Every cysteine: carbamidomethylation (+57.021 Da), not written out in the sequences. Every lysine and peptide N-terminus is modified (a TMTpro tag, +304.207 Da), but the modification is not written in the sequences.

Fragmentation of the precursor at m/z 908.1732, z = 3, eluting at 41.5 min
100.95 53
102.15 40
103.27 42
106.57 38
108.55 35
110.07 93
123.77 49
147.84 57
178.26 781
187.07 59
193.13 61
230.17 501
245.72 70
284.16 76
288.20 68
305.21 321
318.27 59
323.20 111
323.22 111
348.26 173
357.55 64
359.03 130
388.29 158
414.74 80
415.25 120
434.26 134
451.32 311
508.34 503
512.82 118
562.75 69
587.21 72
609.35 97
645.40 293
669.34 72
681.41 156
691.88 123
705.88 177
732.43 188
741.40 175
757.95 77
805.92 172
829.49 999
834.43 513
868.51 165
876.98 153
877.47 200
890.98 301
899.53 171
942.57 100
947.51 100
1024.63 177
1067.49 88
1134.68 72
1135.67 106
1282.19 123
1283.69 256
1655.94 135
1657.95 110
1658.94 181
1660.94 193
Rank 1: ESAKPCEAEGILPSHGK [0.99]
Mods: only the fixed ones
Formula: C100[13C]21H199N25[15N]6O36S
Theoretical neutral mass: 2721.4941 Da
Error: +1.3 ppm
Intensity explained: 49%
Bonds covered: 12 of 16
Taxon: Mus musculus
Measured neutral mass: 2721.498 Da
Explained peaks:
y5 829.49
b10²⁺ 834.43
y2 508.34
cleaved tag 305.21
y1 451.32
b11²⁺ 890.98
y3 645.40
y4 732.43
b7²⁺ 705.88
b4 1024.63
b8²⁺ 741.40
b9²⁺ 805.92
b1 434.26
y5²⁺ 415.25
b4²⁺ 512.82
y3²⁺ 323.20
y6 942.57
b12²⁺ 947.51
Imm-H 110.07
int(PCEAE) 587.21

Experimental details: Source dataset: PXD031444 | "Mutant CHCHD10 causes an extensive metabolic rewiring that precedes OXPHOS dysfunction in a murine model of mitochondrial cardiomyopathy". Sample organism: Mus musculus. Recorded for this sample: material: heart. Peptides were generated by digestion with trypsin. Recorded with HCD fragmentation (instrument: Orbitrap Fusion Lumos).